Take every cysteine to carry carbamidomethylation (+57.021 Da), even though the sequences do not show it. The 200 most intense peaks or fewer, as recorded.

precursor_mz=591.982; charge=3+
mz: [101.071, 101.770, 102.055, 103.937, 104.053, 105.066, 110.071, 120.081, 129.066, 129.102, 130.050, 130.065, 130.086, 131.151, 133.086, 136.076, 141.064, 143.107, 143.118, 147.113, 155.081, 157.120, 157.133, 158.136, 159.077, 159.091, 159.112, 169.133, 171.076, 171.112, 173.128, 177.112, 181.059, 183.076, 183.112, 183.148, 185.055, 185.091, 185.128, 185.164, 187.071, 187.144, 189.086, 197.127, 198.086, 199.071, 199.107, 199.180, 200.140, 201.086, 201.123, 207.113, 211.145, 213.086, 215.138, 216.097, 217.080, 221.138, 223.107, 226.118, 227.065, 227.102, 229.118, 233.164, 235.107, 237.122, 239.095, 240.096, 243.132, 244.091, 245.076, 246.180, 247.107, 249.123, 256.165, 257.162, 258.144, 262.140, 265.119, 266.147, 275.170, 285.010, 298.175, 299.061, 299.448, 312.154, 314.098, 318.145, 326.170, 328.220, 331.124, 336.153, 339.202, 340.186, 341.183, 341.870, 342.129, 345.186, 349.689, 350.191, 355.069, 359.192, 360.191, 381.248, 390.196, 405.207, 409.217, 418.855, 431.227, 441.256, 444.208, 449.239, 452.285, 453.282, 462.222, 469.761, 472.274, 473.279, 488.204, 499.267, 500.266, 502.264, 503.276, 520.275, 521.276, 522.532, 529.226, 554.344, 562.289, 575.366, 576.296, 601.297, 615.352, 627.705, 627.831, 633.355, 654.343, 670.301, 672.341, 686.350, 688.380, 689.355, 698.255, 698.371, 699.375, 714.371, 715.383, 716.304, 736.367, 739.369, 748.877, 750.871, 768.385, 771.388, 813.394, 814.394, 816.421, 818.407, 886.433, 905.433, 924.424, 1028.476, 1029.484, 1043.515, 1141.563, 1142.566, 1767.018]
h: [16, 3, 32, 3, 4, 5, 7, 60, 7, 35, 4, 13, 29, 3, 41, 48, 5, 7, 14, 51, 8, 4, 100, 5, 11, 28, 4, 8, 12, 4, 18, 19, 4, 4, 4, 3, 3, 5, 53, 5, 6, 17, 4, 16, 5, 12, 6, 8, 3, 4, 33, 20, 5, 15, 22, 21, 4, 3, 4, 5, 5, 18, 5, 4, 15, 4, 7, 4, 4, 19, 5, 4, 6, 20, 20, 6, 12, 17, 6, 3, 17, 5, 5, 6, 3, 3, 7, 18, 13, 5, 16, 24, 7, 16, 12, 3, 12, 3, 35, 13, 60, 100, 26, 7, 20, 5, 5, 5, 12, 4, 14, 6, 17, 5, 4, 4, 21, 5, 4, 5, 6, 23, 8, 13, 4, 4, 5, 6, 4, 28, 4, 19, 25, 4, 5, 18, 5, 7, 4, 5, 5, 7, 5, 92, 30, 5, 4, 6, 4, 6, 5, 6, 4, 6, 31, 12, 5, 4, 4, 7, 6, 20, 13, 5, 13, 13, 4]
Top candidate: AIAYTILSQDPELPDK
Match confidence: high, 99%
Close rivals: nothing close
Mods: none; Calculated mass: 1772.9196 Da; Matched intensity: 60%; Backbone bonds with an ion: 10 of 15; Protein: Cadherin-1 (CDH1, P12830); Location: 299-314; Stretches of unproven order: A1-I2, Y4-T5, L7-Q9, P11-E12
Peaks accounted for:
101.071 → immonium Q
102.055 → immonium E
129.102 → y1-H2O
130.086 → y1-NH3
136.076 → immonium Y
147.113 → y1
157.133 → a2
158.136 → a2 M+1
173.128 → int LS-CO
183.112 → int LS-H2O
183.148 → int LP-CO
185.091 → int DP-CO
185.128 → b2
187.144 → int TI-CO
197.127 → int TI-H2O
198.086 → int SQ-H2O
199.107 → int PE-CO
201.123 → int LS
207.113 → int AY-CO
211.145 → int LP
213.086 → int DP
215.138 → int TI
216.097 → int SQ
227.102 → int PE
235.107 → int AY
237.122 → int YT-CO
243.132 → int EL
244.091 → int QD
247.107 → int YT-H2O
256.165 → b3
262.140 → y2
265.119 → int YT
318.145 → int AYT-H2O
326.170 → int LPD
328.220 → int TIL
331.124 → int SQD
336.153 → int AYT
340.186 → int PEL
341.183 → y3-H2O
342.129 → int DPE
349.689 → y6(2+)
350.191 → y6(2+) M+1
359.192 → y3
360.191 → y3 M+1
444.208 → int LSQD
449.239 → int IAYT
462.222 → y8-H2O(2+)
472.274 → y4
473.279 → y4 M+1
502.264 → b5-H2O
520.275 → b5
521.276 → b5 M+1
562.289 → y10-H2O(2+)
615.352 → b6-H2O
627.831 → y11(2+)
633.355 → b6
698.371 → y6
699.375 → y6 M+1
813.394 → y7
814.394 → y7 M+1
924.424 → y8-NH3
1141.563 → y10
1142.566 → y10 M+1

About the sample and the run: Sample from Homo sapiens. The sample: material: colorectal tissue, microdissected cells (FFPE); clinical group: normal mucosa. The fragments were produced by HCD.